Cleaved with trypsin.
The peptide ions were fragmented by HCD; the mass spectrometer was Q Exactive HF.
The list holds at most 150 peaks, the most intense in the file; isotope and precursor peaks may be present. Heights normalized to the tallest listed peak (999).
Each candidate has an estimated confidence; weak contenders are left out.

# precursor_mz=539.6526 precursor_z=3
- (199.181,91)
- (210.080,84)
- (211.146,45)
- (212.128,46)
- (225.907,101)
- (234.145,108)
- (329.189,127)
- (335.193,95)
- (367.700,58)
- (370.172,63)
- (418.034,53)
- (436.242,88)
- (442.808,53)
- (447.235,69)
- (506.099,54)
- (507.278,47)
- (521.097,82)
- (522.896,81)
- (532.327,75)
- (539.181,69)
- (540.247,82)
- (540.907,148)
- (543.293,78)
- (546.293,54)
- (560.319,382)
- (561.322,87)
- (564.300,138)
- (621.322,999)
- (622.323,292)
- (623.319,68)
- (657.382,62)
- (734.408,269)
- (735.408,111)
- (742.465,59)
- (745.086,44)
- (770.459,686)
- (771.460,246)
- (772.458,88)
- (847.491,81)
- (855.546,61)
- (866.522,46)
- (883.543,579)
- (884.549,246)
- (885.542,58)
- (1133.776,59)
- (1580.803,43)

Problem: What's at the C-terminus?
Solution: K = lysine.

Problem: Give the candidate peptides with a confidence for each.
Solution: KGFNIPLLIGGATTSK
Probability correct: 99%

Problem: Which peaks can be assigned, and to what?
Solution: 234.145: y2 +SK, 335.193: y3 +T, 436.242: y4 +T, 507.278: y5 +A, 564.300: y6 +G, 621.322: y7 +G, 734.408: y8 +I, 847.491: y9 +L, 447.235: b4, 560.319: b5 +I, 657.382: b6 +P, 329.189: b6 2+, 770.459: b7 +L, 883.543: b8 +L, 546.293: y6-H2O, 543.293: b5-NH3, 866.522: b8-NH3, 532.327: a5, 742.465: a7, 855.546: a8, 211.146: internal-IP, 561.322: b5 M+1, 622.323: y7 M+1, 735.408: y8 M+1, 771.460: b7 M+1, 772.458: b7 M+2, 884.549: b8 M+1

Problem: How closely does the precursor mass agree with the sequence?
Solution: Calc. m/z 539.6505, error +3.8 ppm.

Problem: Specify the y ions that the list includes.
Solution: y2, y3, y4, y5, y6, y7, y8 and y9.

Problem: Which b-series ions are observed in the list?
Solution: b4, b5, b6, b7 and b8.